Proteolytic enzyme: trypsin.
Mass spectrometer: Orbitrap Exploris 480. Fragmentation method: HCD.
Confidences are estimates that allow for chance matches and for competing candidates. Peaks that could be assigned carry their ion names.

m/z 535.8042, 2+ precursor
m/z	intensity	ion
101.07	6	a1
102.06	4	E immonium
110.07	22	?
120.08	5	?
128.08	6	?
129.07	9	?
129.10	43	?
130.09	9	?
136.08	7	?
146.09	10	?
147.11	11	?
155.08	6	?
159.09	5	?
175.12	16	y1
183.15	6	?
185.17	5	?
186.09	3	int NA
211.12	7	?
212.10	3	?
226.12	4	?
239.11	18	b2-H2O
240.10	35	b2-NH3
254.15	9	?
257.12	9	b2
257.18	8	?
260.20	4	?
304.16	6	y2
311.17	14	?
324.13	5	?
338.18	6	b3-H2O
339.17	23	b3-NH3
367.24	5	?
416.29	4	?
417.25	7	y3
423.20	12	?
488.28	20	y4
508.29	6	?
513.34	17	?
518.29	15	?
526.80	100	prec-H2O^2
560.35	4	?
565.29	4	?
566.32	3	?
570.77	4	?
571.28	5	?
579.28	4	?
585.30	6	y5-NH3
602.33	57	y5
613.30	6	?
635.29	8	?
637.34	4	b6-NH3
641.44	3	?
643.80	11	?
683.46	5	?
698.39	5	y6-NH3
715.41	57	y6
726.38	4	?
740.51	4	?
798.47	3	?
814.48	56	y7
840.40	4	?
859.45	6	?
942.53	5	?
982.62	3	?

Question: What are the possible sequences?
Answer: QQVLNALER (0.99)
Likely also present: KNKGQWDYHEIVKPGVLK [z=4] - 147.11 is y1 | 260.20 is y2 | 416.29 is y4 | 513.34 is y5 | 641.44 is y6 | 740.51 is y7